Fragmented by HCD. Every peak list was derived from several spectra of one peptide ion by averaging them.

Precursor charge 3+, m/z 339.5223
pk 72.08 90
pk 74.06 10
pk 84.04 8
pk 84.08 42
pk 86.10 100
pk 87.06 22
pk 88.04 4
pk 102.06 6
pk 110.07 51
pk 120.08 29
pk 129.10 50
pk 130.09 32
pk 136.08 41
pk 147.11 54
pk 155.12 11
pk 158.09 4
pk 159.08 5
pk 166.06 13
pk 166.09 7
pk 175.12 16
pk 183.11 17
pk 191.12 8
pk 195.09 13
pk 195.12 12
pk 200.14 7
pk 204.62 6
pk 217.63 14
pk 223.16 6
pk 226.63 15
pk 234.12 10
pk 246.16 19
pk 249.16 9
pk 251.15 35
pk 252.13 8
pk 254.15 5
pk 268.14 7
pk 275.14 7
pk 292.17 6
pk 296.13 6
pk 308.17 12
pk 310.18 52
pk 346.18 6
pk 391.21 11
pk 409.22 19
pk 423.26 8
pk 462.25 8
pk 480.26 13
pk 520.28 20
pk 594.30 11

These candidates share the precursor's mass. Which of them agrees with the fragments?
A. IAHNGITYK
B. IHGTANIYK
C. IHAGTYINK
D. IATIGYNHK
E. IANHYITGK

B
Matched b and y ions stand at 3 for A, 9 for B, 4 for C, 2 for D and 2 for E.

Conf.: 99%
Ion assignments: y1^2+ (74.06), imm. K-17 (84.08), imm. L/I (86.10), imm. N (87.06), imm. H (110.07), y1-18 (129.10), y1-17 (130.09), imm. Y (136.08), y1 (147.11), int(GT) (159.08), int(HG) (195.09), a2 (223.16), b2 (251.15), y2-18 (292.17), int(HGT) (296.13), b3 (308.17), y2 (310.18), b4-18 (391.21), b4 (409.22), y3 (423.26), b5-18 (462.25), b5 (480.26), y4-17 (520.28), b6 (594.30)